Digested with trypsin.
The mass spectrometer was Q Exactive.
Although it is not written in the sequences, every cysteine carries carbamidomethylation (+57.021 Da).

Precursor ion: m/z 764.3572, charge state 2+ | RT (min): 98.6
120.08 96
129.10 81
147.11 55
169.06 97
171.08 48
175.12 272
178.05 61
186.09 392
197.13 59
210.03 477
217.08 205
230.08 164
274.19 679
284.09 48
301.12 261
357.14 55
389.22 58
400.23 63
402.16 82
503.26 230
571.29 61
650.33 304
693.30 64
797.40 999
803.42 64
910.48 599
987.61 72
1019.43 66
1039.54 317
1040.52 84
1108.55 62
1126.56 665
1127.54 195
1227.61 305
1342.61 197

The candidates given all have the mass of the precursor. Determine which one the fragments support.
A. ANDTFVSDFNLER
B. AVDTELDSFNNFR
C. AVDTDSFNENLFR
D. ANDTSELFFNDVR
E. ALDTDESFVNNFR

D. How many b and y ions match? 7 for A, 1 for B, 1 for C, 12 for D and 1 for E.

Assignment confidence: 99%
Annotated peaks: 175.12 y1 | 274.19 y2 | 389.22 y3 | 503.26 y4 | 650.33 y5 | 797.40 y6 | 910.48 y7 | 1126.56 y9 | 1227.61 y10 | 186.09 b2 | 301.12 b3 | 402.16 b4 | 1108.55 y9-H2O | 169.06 b2-NH3 | 284.09 b3-NH3 | 217.08 int DT | 230.08 int ND | 120.08 imm F